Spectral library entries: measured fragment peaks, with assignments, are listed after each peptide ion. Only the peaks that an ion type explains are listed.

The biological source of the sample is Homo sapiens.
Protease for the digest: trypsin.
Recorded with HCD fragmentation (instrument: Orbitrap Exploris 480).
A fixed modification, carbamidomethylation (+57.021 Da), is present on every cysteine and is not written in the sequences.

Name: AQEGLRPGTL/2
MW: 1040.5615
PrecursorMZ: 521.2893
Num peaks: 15
132.103 30 y1
155.081 27 internal PG
172.108 39 a2
183.077 233 b2-NH3
200.103 410 b2
329.146 53 b3
387.224 97 y4
476.763 97 y9-H2O++
543.323 95 y5
655.353 94 b6
656.415 50 y6
713.430 413 y7
824.462 66 y8-H2O
842.473 999 y8
953.506 161 y9-NH3
How sure: firm